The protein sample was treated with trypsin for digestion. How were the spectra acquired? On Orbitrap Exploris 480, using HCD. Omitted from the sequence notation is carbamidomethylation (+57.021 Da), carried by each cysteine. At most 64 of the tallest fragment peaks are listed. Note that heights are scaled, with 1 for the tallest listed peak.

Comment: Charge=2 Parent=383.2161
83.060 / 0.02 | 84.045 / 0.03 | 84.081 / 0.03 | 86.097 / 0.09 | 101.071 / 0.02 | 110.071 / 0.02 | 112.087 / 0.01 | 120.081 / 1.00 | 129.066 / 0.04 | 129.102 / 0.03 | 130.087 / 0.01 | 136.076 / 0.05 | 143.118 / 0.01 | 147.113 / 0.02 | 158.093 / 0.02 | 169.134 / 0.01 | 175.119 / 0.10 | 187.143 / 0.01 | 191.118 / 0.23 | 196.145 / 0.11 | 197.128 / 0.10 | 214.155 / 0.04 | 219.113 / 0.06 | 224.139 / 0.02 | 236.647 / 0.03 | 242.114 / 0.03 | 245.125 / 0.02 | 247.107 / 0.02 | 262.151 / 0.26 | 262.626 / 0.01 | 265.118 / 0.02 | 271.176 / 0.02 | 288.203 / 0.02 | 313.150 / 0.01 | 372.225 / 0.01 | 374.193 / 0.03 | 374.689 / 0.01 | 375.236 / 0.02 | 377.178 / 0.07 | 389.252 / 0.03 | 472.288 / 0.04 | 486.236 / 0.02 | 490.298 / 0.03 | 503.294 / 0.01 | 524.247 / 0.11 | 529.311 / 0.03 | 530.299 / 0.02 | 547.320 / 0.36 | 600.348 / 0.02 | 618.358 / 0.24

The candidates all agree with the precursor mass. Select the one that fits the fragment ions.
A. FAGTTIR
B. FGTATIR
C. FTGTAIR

The answer is A, FAGTTIR.

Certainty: confident
Explained peaks: 86.097: imm L/I | 101.071: internal-AG-CO | 112.087: imm R-NH3 | 120.081: imm F | 129.066: internal-AG | 158.093: y1-NH3 | 175.119: y1 | 191.118: a2 | 219.113: b2 | 236.647: y4-H2O++ | 271.176: y2-NH3 | 288.203: y2 | 372.225: y3-NH3 | 377.178: b4 | 389.252: y3 | 472.288: y4-H2O | 490.298: y4 | 529.311: y5-H2O | 530.299: y5-NH3 | 547.320: y5 | 600.348: y6-H2O | 618.358: y6